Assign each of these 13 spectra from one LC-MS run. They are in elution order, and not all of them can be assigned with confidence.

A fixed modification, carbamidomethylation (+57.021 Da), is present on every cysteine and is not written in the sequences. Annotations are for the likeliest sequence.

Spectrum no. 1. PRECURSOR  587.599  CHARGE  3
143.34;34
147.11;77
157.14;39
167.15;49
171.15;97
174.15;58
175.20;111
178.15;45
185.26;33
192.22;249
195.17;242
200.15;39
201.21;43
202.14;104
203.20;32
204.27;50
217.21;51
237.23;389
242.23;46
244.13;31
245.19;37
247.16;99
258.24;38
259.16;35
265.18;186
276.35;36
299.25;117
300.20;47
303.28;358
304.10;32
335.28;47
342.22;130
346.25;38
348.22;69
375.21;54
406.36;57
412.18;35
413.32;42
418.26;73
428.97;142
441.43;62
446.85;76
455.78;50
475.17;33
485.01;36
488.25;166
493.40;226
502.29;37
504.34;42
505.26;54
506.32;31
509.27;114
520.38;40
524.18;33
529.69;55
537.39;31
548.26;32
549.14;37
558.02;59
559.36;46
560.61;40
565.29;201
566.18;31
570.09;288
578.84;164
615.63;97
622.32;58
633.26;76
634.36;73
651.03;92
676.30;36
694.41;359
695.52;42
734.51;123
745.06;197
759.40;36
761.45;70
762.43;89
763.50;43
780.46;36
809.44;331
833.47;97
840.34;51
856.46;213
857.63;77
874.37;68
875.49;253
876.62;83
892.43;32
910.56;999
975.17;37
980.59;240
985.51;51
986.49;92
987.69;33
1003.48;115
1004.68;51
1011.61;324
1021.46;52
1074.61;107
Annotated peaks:
- 694.41: y12++
- 570.09: b11++
- 493.40: y8++
- 856.46: y7+
- 745.06: y13++
- 428.97: y7++
- 509.27: y4+
- 175.20: y1+
- 202.14: b2+
- 615.63: y10++
- 651.03: y11++
- 857.63: y7+ M+1
- 174.15: a2+
- 622.32: y5+
- 985.51: y8+
- 245.19: a3+
- 759.40: y6+
- 780.46: y14++
Call: NSATSADEQ[+0.9840]PHIGNYR
Confidence: 98%
Close rivals: nothing close
Mods: deamidation on Q9; Chemical formula: C72H109N23O29; Theoretical neutral mass: 1759.7762 Da; Bonds covered: 11 of 15; Protein match: Serine/threonine-protein kinase MARK2 (MARK2, Q7KZI7); Location: 39-54; Protein's organism: Homo sapiens

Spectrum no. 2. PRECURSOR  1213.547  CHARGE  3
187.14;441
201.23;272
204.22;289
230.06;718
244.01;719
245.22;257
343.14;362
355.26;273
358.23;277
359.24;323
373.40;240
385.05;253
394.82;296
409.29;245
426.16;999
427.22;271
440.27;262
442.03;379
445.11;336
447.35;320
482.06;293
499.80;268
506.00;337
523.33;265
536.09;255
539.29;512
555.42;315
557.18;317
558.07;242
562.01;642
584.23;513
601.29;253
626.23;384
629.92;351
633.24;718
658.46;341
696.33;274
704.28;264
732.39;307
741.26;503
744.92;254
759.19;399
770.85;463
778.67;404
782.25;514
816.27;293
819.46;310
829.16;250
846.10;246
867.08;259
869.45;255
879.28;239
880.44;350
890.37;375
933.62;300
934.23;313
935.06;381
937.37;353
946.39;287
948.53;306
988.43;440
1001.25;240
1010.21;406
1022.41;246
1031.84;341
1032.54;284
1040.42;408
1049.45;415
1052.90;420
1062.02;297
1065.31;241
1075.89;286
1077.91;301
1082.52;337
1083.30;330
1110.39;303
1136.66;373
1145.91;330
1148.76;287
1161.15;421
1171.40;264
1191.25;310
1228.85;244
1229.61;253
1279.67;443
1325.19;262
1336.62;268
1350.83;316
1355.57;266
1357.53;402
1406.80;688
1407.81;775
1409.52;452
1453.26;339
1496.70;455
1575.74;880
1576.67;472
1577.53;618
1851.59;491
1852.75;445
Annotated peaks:
- 1406.80: y14+
- 1049.45: y21++
- 506.00: b5+
- 819.46: y8+
- 948.53: y9+
- 1148.76: y11+
- 1336.62: b26-H2O++
- 704.28: y7+
- 879.28: b16++
Call: SDSSEGFLQLPHQDSQDSSSVGSNSLEDGQTLGTK picked at isotope +1
Confidence: 50%
Close rivals: SDSSEGFLQ[+0.9840]LPHQDSQDSSSVGSNSLEDGQTLGTK (prob. 10%); SDSSEGFLQLPHQDSQDSSSVGSN[+0.9840]SLEDGQTLGTK (prob. 10%); SDSSEGFLQLPHQDSQ[+0.9840]DSSSVGSNSLEDGQTLGTK (prob. 10%); anything else (prob. 20%)

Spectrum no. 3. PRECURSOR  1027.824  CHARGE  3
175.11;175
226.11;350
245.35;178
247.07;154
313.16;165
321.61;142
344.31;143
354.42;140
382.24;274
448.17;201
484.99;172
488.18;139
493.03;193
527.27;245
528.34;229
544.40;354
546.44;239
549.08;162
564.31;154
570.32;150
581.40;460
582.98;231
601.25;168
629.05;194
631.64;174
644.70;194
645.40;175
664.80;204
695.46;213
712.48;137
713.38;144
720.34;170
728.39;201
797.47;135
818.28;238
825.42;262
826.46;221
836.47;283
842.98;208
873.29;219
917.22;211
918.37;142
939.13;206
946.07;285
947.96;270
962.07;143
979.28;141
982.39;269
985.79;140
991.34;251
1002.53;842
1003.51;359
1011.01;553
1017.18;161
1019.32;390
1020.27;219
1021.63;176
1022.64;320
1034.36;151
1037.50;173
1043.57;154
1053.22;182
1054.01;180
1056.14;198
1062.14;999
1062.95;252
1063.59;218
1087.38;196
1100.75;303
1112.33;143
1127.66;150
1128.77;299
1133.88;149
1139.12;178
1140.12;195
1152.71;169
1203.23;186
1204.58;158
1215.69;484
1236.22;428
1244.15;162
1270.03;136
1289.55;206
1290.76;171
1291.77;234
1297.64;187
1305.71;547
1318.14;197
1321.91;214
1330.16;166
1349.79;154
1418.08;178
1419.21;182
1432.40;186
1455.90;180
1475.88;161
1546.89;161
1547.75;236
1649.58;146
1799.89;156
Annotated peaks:
- 1062.14: y21++
- 1002.53: y9+
- 581.40: y17+++
- 1003.51: y9+ M+1
- 544.40: b5+
- 946.07: y28+++
- 947.96: y19++
- 527.27: b5-NH3+
- 546.44: y4+
- 1289.55: y12+
- 645.40: y12++
- 175.11: y1+
- 601.25: b6+
- 1475.88: y14+
- 1546.89: y15+
- 247.07: b2+
- 1127.66: y22++
- 344.31: b3+
- 1270.03: y25++
Call: VFPQ[+0.9840]AGNLMPMGPGHASVSSLPTNSGQQDR
Confidence: 35%
Close rivals: VFPQAGN[+0.9840]LMPMGPGHASVSSLPTNSGQQDR (prob. 30%); VFPQAGNLMPMGPGHASVSSLPTN[+0.9840]SGQQDR (prob. 5%); VFPQAGNLMPMGPGHASVSSLPTNSGQQDR picked at isotope +1 (prob. 5%); anything else (prob. 25%)

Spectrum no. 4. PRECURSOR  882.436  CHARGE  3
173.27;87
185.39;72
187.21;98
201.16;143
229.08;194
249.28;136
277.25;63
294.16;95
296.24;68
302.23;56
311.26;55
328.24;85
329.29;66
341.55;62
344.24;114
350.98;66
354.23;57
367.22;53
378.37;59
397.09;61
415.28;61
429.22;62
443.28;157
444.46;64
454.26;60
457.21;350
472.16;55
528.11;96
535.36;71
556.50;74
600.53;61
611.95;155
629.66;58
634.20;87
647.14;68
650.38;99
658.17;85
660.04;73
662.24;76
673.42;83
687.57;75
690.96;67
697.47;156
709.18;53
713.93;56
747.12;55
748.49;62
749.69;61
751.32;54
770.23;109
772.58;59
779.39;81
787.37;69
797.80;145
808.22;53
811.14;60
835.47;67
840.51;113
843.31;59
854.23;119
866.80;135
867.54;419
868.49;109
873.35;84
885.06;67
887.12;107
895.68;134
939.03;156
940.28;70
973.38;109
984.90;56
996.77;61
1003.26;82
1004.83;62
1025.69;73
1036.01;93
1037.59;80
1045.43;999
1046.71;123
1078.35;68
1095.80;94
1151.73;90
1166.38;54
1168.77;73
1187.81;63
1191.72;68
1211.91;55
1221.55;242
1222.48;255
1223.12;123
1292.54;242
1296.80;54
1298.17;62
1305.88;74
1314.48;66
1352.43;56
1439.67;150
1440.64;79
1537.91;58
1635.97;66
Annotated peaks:
- 1045.43: y20++
- 457.21: b4+
- 1221.55: y11+
- 1292.54: y12+
- 229.08: b2+
- 939.03: y18++
- 1439.67: y13+
- 866.80: y16++
- 895.68: y17++
- 344.24: y6++
- 770.23: y14++
- 1036.01: y20-H2O++
- 1037.59: y9+
- 1440.64: y13+ M+1
- 429.22: a4+
- 454.26: y4-NH3+
Call: LDLDVPDSGPPVFAPSNHVSEAQPR picked at isotope +1
Confidence: 85%
Close rivals: anything else (prob. 15%)
Mods: none; Chemical formula: C116H178N32O39; Theoretical neutral mass: 2643.2929 Da; Bonds covered: 12 of 24; Protein match: Pleckstrin homology domain-containing family O member 2 (PLEKHO2, Q8TD55); Location: 173-197; Protein's organism: Homo sapiens

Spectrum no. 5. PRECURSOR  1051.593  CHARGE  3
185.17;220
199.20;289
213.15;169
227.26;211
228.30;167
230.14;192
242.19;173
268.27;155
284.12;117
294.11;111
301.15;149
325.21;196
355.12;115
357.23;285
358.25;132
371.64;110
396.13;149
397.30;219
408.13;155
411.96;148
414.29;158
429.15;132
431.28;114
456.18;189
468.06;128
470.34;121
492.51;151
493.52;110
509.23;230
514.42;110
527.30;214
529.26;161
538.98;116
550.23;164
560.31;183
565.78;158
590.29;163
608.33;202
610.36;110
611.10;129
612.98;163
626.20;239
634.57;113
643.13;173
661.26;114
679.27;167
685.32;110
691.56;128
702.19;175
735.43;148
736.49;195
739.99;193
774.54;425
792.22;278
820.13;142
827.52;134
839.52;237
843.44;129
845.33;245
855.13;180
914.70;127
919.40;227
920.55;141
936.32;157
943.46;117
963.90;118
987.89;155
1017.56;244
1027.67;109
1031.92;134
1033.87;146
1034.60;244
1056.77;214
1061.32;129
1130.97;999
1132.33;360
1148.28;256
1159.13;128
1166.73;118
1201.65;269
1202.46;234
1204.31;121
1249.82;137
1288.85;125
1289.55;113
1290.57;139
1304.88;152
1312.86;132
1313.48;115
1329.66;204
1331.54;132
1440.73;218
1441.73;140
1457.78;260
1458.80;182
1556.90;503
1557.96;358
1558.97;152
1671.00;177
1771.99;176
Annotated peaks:
- 1130.97: y10+
- 199.20: a2+
- 357.23: y3+
- 1201.65: y11+
- 1202.46: y11+ M+1
- 1440.73: y13-H2O+
- 527.30: b5+
- 227.26: b2+
- 1329.66: y12+
- 456.18: b4+
- 1671.00: y15+
- 1771.99: y16+
- 242.19: y2-H2O+
- 936.32: y17++
- 735.43: y6+
- 1441.73: y13-H2O+ M+1
- 1249.82: y23++
- 470.34: y4+
- 355.12: b3+
Call: IIQTAQTTPVQTVTIVQ[+0.9840]QAPLGQHQLPIK
Confidence: 70%
Close rivals: IIQTAQTTPVQTVTIVQQ[+0.9840]APLGQHQLPIK (prob. 15%); IIQTAQTTPVQTVTIVQQAPLGQHQLPIK picked at isotope +1 (prob. 5%)
Protein match: Forkhead box protein K2 (FOXK2, Q01167); Location: 545-573; Protein's organism: Homo sapiens

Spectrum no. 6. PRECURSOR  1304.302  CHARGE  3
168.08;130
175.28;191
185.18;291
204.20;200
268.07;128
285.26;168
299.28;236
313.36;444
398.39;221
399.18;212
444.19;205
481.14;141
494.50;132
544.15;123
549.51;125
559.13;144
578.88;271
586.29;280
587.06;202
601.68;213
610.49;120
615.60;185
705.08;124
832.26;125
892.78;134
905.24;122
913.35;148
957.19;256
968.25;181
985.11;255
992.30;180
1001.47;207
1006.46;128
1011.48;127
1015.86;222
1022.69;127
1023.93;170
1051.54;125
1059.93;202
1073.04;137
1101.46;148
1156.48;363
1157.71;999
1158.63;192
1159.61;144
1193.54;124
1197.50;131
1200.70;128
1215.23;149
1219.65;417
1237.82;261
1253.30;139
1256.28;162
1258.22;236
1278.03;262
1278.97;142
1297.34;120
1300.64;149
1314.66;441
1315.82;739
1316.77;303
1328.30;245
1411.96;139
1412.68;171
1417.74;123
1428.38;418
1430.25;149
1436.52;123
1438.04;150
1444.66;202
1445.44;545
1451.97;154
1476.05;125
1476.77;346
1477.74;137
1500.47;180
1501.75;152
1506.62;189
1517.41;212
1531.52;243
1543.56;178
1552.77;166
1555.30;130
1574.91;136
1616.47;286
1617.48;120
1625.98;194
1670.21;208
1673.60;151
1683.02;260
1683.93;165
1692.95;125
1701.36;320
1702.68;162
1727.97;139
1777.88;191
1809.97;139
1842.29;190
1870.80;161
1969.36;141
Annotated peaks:
- 1157.71: y10+
- 1315.82: y12+
- 313.36: a3+
- 1316.77: y12+ M+1
- 185.18: a2+
- 586.29: y4+
- 398.39: b4+
- 175.28: y1+
- 1870.80: y17+
- 1300.64: b12-H2O+
- 832.26: b8+
- 1476.05: y26++
- 1297.34: y23++
Call: LVQGISFSQPTCPDHM[+15.9949]LLNSQLLGTPGSSQN[+0.9840]PWQR
Confidence: 20%
Close rivals: LVQGISFSQPTCPDHM[+15.9949]LLNSQLLGTPGSSQ[+0.9840]NPWQR (prob. 15%); LVQGISFSQPTCPDHM[+15.9949]LLNSQ[+0.9840]LLGTPGSSQNPWQR (prob. 10%); LVQGISFSQPTCPDHM[+15.9949]LLN[+0.9840]SQLLGTPGSSQNPWQR (prob. 10%); anything else (prob. 45%)

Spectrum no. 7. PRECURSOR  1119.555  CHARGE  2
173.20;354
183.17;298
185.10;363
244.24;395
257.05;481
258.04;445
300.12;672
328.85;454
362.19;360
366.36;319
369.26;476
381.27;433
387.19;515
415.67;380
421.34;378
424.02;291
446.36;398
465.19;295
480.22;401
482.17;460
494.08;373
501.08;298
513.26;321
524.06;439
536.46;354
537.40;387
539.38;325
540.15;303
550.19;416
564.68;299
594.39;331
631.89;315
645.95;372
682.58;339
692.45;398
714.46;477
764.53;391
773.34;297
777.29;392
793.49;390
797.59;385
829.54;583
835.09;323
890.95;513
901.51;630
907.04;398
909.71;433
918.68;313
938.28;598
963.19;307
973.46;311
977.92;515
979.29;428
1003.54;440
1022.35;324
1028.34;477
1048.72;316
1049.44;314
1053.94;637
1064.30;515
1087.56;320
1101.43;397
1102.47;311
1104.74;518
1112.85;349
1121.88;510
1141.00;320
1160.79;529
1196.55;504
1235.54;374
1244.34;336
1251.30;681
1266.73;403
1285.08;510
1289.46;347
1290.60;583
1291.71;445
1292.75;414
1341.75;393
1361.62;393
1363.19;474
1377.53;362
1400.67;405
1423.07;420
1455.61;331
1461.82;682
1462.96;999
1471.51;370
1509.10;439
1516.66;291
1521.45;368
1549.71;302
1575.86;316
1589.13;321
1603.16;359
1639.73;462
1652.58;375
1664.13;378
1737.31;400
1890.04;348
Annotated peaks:
- 387.19: b4+
- 369.26: b4-H2O+
- 1003.54: b9+
- 537.40: y4+
- 1235.54: y10+
- 173.20: a2+
- 1022.35: y8+
- 1575.86: y13+
- 183.17: b2-H2O+
Call: SLGELYILNVNDIQETCQ[+0.9840]K
Confidence: 25%
Close rivals: SLGELYILNVNDIQ[+0.9840]ETCQK (prob. 15%); anything else (prob. 60%)

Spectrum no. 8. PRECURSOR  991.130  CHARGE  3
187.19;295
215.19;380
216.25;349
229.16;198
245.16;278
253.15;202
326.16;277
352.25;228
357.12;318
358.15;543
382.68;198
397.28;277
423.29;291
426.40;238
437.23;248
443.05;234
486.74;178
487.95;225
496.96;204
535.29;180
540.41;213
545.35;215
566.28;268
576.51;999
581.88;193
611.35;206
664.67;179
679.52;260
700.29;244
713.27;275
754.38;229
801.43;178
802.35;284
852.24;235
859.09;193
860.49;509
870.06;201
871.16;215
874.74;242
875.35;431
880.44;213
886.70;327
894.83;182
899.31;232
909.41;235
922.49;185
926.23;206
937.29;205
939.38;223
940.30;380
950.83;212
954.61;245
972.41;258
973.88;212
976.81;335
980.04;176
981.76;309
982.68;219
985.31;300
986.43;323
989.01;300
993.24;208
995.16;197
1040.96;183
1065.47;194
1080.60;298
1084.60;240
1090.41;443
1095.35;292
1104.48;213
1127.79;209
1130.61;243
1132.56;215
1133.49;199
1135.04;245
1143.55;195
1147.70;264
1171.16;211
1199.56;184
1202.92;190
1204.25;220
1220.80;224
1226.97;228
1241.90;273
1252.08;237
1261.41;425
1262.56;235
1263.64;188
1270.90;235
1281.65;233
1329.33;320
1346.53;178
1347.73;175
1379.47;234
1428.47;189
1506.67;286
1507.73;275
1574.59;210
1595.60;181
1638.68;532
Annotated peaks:
- 576.51: y5+
- 860.49: y7+
- 1090.41: y18++
- 875.35: y14++
- 1261.41: y21++
- 940.30: y15++
- 215.19: b2+
- 1329.33: y22++
- 357.12: y6++
- 985.31: prec-H2O+++
- 187.19: a2+
- 713.27: y6+
- 566.28: b5+
- 679.52: b6+
- 1270.90: b22++
- 1379.47: y23++
- 754.38: y12++
- 1104.48: y9+
Call: TIVHDLLTTVEELCDQN[+0.9840]EFHGSQER
Confidence: 80%
Close rivals: TIVHDLLTTVEELCDQ[+0.9840]NEFHGSQER (prob. 10%)
Protein match: Tuberin (TSC2, P49815); Location: 382-406; Protein's organism: Homo sapiens

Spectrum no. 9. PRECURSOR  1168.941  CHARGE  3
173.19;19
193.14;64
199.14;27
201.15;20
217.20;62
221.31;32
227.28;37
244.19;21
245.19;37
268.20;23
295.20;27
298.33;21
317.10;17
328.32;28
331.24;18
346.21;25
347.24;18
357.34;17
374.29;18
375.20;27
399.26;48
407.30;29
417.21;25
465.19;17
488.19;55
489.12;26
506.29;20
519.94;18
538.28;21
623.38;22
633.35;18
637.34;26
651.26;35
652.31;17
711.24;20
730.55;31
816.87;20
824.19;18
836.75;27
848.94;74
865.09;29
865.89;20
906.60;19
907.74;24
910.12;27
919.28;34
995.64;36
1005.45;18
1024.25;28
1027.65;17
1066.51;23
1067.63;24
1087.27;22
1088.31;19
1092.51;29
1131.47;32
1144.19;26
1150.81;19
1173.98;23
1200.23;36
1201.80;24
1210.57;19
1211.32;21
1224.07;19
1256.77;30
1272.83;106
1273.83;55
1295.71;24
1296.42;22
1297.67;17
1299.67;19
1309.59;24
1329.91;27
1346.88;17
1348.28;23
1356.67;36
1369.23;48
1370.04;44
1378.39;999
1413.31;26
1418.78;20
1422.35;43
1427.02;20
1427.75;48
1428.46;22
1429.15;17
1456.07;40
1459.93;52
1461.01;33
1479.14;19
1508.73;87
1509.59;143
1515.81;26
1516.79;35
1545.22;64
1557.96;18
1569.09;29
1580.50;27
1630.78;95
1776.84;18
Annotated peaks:
- 1378.39: y24++
- 1509.59: y26++
- 1272.83: y22++
- 1630.78: y29++
- 217.20: a2+
- 488.19: b5+
- 1459.93: y13+
- 1427.75: y25++
- 399.26: b4-H2O+
- 245.19: b2+
- 651.26: b6+
- 1461.01: y13+ M+1
- 1092.51: y19++
- 1329.91: y23++
- 910.12: y16++
- 1580.50: y28++
- 346.21: b3+
- 417.21: b4+
- 652.31: b6+ M+1
Call: MITAAYVPLPTYHN[+0.9840]LFPDSMTATQLLVPSRR
Confidence: 65%
Close rivals: MITAAYVPLPTYHNLFPDSMTATQ[+0.9840]LLVPSRR (prob. 20%); anything else (prob. 15%)
Protein match: RNA-binding protein 39 (RBM39, Q14498); Location: 500-530; Protein's organism: Homo sapiens

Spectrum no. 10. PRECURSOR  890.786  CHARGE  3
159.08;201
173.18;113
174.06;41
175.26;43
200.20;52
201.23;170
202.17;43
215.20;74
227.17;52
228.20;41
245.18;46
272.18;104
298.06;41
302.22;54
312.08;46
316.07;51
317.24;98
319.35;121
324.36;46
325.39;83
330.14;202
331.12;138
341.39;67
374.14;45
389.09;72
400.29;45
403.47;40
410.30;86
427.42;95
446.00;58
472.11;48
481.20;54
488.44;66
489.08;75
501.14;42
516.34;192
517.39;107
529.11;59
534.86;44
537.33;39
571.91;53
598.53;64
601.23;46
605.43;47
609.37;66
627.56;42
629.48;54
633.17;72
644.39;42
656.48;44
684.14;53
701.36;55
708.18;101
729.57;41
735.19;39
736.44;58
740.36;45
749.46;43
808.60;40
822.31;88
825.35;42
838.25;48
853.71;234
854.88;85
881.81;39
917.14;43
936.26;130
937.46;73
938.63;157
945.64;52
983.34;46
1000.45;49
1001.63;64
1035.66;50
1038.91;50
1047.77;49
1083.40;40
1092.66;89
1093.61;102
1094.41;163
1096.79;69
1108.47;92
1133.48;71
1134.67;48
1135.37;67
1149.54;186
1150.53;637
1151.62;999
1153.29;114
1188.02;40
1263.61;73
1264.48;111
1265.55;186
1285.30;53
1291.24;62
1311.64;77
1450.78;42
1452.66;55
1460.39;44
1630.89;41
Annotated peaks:
- 159.08: y3++
- 1264.48: y22++
- 317.24: y3+
- 1001.63: y9+
- 200.20: b3+
- 644.39: y6+
Call: AAGFPQYAQLYEDSQFPIN[+0.9840]IVAVK
Confidence: 45%
Close rivals: AAGFPQYAQLYEDSQ[+0.9840]FPINIVAVK (prob. 15%); AAGFPQYAQLYEDSQFPINIVAVK picked at isotope +1 (prob. 5%); anything else (prob. 35%)

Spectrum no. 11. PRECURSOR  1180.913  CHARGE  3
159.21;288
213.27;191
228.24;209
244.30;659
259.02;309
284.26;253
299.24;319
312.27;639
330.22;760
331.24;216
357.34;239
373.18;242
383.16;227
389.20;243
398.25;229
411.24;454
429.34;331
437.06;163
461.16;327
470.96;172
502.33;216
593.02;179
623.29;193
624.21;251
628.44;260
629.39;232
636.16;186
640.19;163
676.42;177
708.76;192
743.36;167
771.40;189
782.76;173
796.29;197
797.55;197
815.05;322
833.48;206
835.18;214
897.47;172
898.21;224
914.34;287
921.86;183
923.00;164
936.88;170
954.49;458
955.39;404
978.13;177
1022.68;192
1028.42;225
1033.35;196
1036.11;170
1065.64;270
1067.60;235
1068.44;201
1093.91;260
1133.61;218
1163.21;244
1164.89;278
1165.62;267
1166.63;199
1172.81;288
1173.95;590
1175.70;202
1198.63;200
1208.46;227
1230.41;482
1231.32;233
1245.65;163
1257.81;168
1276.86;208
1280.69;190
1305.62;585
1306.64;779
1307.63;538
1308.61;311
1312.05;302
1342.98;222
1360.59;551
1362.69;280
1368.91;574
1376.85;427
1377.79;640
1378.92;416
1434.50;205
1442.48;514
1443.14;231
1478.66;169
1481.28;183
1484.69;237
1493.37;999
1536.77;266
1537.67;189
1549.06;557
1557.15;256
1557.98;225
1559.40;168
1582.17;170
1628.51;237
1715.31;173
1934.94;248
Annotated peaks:
- 330.22: b3+
- 244.30: y2+
- 312.27: b3-H2O+
- 1173.95: y21++
- 1368.91: y24++
- 1442.48: y25++
- 1230.41: y22++
- 954.49: y9+
- 411.24: b4-H2O+
- 1376.85: y13+
- 429.34: b4+
- 815.05: y15++
- 259.02: b2+
- 1312.05: y23++
- 1093.91: y20++
- 1557.15: y27++
- 357.34: y3+
- 1067.60: y10+
- 1068.44: y10+ M+1
- 897.47: y8+
- 1036.11: y19++
Call: EEAVQTFNYLCDLIESN[+0.9840]HPIVLGPNNTNLPK
Confidence: 35%
Close rivals: EEAVQTFNYLCDLIESNHPIVLGPNN[+0.9840]TNLPK (prob. 15%); EEAVQTFNYLCDLIESNHPIVLGPN[+0.9840]NTNLPK (prob. 10%); EEAVQTFNYLCDLIESNHPIVLGPNNTN[+0.9840]LPK (prob. 5%); anything else (prob. 35%)

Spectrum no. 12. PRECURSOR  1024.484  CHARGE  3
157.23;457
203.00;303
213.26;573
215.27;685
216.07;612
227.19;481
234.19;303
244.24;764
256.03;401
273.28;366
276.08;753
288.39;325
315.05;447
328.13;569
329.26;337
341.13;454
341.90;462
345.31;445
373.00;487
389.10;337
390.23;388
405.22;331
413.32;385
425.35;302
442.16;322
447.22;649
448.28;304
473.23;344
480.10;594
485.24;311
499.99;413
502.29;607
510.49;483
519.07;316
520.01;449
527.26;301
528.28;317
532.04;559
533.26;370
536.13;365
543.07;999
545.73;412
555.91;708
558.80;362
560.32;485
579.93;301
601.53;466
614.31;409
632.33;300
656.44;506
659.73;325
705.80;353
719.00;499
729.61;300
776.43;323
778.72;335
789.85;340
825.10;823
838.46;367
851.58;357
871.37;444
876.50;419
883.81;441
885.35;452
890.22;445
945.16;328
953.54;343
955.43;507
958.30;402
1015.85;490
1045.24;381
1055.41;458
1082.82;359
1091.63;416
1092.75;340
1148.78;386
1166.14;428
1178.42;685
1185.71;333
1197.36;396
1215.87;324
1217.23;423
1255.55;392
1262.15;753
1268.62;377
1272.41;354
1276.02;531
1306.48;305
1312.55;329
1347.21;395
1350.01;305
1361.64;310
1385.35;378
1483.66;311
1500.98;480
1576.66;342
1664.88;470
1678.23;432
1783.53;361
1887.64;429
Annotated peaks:
- 276.08: y2+
- 1178.42: y20++
- 447.22: b4+
- 502.29: y4+
- 560.32: b5+
- 601.53: y5+
- 157.23: a2+
- 876.50: y7+
- 1091.63: y18++
- 838.46: b16++
- 389.10: y3+
- 729.61: y6+
Call: SPFDIVGSSDN[+0.9840]PDQNTEDYLFQVILEK
Confidence: 25%
Close rivals: SPFDIVGSSDNPDQ[+0.9840]NTEDYLFQVILEK (prob. 20%); SPFDIVGSSDNPDQN[+0.9840]TEDYLFQVILEK (prob. 20%); SPFDIVGSSDNPDQNTEDYLFQVILEK picked at isotope +1 (prob. 10%); anything else (prob. 25%)

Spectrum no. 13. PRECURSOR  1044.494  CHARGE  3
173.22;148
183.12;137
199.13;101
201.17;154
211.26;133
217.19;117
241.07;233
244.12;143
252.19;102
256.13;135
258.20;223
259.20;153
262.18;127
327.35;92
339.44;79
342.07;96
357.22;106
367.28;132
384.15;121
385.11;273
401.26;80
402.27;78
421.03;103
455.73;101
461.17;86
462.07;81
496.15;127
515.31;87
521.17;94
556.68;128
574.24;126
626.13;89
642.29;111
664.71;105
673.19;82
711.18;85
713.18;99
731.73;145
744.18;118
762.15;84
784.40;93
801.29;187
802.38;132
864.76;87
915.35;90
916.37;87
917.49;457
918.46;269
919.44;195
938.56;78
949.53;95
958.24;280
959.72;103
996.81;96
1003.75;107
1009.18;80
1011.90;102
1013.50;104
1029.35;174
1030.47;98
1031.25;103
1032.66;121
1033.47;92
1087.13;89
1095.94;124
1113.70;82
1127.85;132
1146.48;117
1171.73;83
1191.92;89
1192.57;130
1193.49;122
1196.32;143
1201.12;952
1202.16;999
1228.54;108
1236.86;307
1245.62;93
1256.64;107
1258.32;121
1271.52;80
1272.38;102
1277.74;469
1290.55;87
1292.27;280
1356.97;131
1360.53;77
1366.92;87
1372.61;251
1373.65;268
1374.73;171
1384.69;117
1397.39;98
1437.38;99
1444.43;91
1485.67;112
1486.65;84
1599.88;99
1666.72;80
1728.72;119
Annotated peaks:
- 1201.12: y21++
- 917.49: y8+
- 1236.86: y22++
- 385.11: b4-H2O+
- 918.46: y8+ M+1
- 1373.65: y12+
- 241.07: b2-H2O+
- 801.29: y21+++
- 1374.73: y12+ M+1
- 244.12: y2-H2O+
- 262.18: y2+
- 1095.94: y19++
- 1032.66: y9+
- 642.29: b6-H2O+
- 1599.88: y14+
- 1437.38: y26++
- 1033.47: y9+ M+1
- 1271.52: b12-NH3+
Call: EEGSEQAPLMSEDELIN[+0.9840]IIDGVLRDDDK
Confidence: 65%
Close rivals: anything else (prob. 35%)

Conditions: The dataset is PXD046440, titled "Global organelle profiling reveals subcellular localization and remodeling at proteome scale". Organisms in this study: Homo sapiens and Human coronavirus OC43. Experimental condition: strain: HEK293; material: cells. Digested with trypsin. The fragmentation method was HCD, and the measurements were made on Orbitrap Fusion Lumos. Fragment m/z values are accurate only to about 0.5.